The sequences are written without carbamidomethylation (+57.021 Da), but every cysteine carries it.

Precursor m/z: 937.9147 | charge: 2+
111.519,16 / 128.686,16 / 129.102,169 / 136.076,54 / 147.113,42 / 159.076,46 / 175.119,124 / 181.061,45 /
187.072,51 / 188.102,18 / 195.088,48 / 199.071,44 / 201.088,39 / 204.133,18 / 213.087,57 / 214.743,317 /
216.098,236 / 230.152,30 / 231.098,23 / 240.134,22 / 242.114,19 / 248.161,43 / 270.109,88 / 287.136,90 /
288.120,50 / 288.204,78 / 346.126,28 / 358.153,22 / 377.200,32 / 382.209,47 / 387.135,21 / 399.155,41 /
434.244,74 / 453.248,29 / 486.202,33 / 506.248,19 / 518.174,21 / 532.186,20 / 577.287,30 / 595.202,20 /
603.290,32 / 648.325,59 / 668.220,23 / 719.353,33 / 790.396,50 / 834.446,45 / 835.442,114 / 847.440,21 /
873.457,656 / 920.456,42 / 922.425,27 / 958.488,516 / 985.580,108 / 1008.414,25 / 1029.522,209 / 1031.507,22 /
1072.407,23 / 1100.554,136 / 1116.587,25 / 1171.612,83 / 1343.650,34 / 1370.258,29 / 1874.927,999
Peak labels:
ion	m/z
y1 +K	147.113
y2 +T	248.161
y3 +E	377.200
y4 +E	506.248
y5 +A	577.287
y6 +A	648.325
y7 +A	719.353
y8 +A	790.396
y10 +PA	958.488
y11 +A	1029.522
y12 +A	1100.554
y13 +A	1171.612
y15 +GD	1343.650
b2 +DA	187.072
b3 +T	288.120
b5 +ED	532.186
y1-18	129.102
y2-18	230.152
b3-18	270.109
b4-18	399.155
a2	159.076
internal AAP	240.134
internal TED	346.126
internal PAAAA	382.209
internal PAAAAA	453.248
Candidate: DATEDGDAAAPAAAAAEETK
Estimated probability: 0.99
Intensity explained: 34%
Cleavages seen: 15 of 19
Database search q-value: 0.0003
Protein: 40S ribosomal protein S8 (LOC100842054, I1I9Q9)
Position in protein: 135-154
Species: Brachypodium distachyon
Measured neutral mass: 1873.815 Da
Order not fixed by the main ion series: D1-A2, E4-D5, G6-D7, P11-A12

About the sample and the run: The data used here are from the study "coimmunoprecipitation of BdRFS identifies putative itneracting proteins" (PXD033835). The sample under study is from Brachypodium distachyon. Sample details: material: leaf; health: healthy; extract: co-immunoprecipitation eluate, in-gel trypsin digest. Digestion: trypsin. Acquired on Q Exactive HF. The software merged each recognised isotope cluster into one peak at charge 1.